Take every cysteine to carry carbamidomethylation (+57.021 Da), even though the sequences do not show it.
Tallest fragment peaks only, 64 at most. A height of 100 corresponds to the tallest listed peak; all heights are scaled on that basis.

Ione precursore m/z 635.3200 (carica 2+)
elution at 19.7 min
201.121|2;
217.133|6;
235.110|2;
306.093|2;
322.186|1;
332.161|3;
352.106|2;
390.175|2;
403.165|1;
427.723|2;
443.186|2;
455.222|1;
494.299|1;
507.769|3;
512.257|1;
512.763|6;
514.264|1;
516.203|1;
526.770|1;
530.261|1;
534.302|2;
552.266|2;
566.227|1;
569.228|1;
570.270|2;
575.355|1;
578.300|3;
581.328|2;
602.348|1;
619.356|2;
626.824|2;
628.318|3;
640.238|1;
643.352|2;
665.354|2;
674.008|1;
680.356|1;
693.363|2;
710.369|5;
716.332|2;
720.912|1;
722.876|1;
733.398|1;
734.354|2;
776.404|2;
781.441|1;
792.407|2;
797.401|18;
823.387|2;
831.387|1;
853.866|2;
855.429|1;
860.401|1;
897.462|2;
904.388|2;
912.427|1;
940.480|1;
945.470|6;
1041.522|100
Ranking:
  DIPFSESFTVK (firm, 99%)
Mods: none | Elemental formula: C59H88N12O19 | Precursor error: -2.7 ppm | Backbone bonds with an ion: 5 of 10 | Protein match: Transcription factor CSR2 (CSR2, Q12734) | Protein's organism: Saccharomyces cerevisiae | Neutral mass: 1268.625 Da
Matched peaks:
201.121|2 <a_2>;
217.133|6 <?>;
235.110|2 <?>;
306.093|2 <?>;
322.186|1 <?>;
332.161|3 <internal-PFS>;
352.106|2 <?>;
390.175|2 <?>;
403.165|1 <?>;
427.723|2 <?>;
443.186|2 <?>;
455.222|1 <?>;
494.299|1 <y_4>;
507.769|3 <?>;
512.257|1 <y_9-H2O++>;
512.763|6 <?>;
514.264|1 <?>;
516.203|1 <?>;
526.770|1 <?>;
530.261|1 <?>;
534.302|2 <?>;
552.266|2 <?>;
566.227|1 <?>;
569.228|1 <?>;
570.270|2 <?>;
575.355|1 <?>;
578.300|3 <?>;
581.328|2 <y_5>;
602.348|1 <?>;
619.356|2 <?>;
626.824|2 <?>;
628.318|3 <?>;
640.238|1 <?>;
643.352|2 <?>;
665.354|2 <?>;
674.008|1 <?>;
680.356|1 <?>;
693.363|2 <?>;
710.369|5 <y_6>;
716.332|2 <?>;
720.912|1 <?>;
722.876|1 <?>;
733.398|1 <?>;
734.354|2 <?>;
776.404|2 <?>;
781.441|1 <?>;
792.407|2 <?>;
797.401|18 <y_7>;
823.387|2 <?>;
831.387|1 <?>;
853.866|2 <?>;
855.429|1 <?>;
860.401|1 <?>;
897.462|2 <?>;
904.388|2 <?>;
912.427|1 <?>;
940.480|1 <?>;
945.470|6 <?>;
1041.522|100 <y_9>

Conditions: The sample analysed here came from Saccharomyces cerevisiae. The sample: strain: BY4741; material: isolated vacuoles; genotype: vps35 deletion; time: stationary phase. Protein digestion was performed with trypsin. Which instrument? timsTOF Pro.